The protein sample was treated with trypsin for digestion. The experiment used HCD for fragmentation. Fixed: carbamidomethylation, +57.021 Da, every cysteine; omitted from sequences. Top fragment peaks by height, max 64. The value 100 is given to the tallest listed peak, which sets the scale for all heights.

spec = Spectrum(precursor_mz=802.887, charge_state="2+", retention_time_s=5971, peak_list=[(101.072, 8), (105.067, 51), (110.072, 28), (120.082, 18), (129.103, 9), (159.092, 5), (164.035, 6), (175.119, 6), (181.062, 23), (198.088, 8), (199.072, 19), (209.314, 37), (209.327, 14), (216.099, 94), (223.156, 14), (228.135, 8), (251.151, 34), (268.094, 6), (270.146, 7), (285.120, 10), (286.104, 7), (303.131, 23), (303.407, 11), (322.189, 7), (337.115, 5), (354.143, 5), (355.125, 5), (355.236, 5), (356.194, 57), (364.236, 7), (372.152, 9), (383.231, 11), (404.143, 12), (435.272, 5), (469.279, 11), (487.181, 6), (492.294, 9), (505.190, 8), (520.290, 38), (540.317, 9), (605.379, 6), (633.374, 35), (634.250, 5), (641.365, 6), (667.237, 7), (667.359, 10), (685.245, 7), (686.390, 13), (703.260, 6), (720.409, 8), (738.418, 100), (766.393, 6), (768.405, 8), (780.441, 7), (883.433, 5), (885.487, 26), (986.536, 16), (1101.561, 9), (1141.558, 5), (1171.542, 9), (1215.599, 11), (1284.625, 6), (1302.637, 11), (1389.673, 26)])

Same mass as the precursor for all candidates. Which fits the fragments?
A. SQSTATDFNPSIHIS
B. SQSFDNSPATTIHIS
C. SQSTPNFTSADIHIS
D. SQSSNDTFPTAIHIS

D, sequence SQSSNDTFPTAIHIS. b and y ion matches: 6 for A, 6 for B, 6 for C and 13 for D.

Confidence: 0.99
Peak assignments:
101.072	imm Q
110.072	imm H
120.082	imm F
198.088	b(2)-H2O
199.072	b(2)-NH3
216.099	b(2)
223.156	IH-CO internal
251.151	IH internal
270.146	PTA internal
285.120	b(3)-H2O
286.104	b(3)-NH3
303.131	b(3)
322.189	AIH internal
356.194	y(3)
364.236	IHI internal
372.152	b(4)-H2O
383.231	PTAI internal
404.143	SSND internal
435.272	AIHI internal
469.279	y(4)
487.181	b(5)-NH3
520.290	PTAIH internal
540.317	y(5)
633.374	PTAIHI internal
641.365	y(6)
703.260	b(7)-NH3
720.409	y(7)-H2O
738.418	y(7)
885.487	y(8)
986.536	y(9)
1101.561	y(10)
1215.599	y(11)
1284.625	y(12)-H2O
1302.637	y(12)
1389.673	y(13)